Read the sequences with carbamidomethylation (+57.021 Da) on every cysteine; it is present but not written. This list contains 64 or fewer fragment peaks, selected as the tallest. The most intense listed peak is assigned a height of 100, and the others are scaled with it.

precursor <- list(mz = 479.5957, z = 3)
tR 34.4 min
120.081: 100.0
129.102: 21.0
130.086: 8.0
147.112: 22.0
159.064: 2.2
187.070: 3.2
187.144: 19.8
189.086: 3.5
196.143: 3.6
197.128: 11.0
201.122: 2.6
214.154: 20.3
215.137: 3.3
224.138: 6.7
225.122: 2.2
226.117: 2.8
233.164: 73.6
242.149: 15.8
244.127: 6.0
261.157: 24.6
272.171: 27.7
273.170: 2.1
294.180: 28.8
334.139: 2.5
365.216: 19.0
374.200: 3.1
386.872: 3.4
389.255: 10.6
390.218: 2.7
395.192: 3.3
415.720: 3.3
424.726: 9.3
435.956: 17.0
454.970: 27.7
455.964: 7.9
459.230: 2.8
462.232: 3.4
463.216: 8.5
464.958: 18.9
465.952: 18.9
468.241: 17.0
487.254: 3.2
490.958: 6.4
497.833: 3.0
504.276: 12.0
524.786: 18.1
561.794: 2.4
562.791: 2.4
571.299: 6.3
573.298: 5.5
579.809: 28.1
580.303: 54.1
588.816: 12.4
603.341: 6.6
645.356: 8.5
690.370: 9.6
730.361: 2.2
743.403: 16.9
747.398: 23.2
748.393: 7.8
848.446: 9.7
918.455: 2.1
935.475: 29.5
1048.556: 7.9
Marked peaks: 147.112 y1 +K | 389.255 y3 +KN | 504.276 y4 +D | 603.341 y5 +V | 374.200 y7 2+ +GS | 848.446 y8 +T | 424.726 y8 2+ | 935.475 y9 +S | 468.241 y9 2+ | 1048.556 y10 +L | 524.786 y10 2+ | 645.356 y12 2+ +LQ | 261.157 b2 +FL | 690.370 b6 | 747.398 b7 +G | 588.816 b11 2+ | 129.102 y1-H2O | 130.086 y1-NH3 | 244.127 y2-NH3 | 487.254 y4-NH3 | 730.361 y7-NH3 | 415.720 y8-H2O 2+ | 918.455 y9-NH3 | 459.230 y9-H2O 2+ | 579.809 b11-H2O 2+ | 580.303 b11-NH3 2+ | 233.164 a2 | 189.086 int(ST) | 201.122 int(LS) | 214.154 int(LQ-CO) | 242.149 int(LQ) | 120.081 imm(F)
Assignment: FLQLSTGSVDKNK
Conf.: confident, 99%
Next best: nothing close
Mods: none
Precursor mass error: -1.3 ppm
Intensity explained: 66%
Bond coverage: 12 of 12
Measured neutral mass: 1435.765 Da

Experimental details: Organism of origin: Homo sapiens. Fragmentation method: HCD.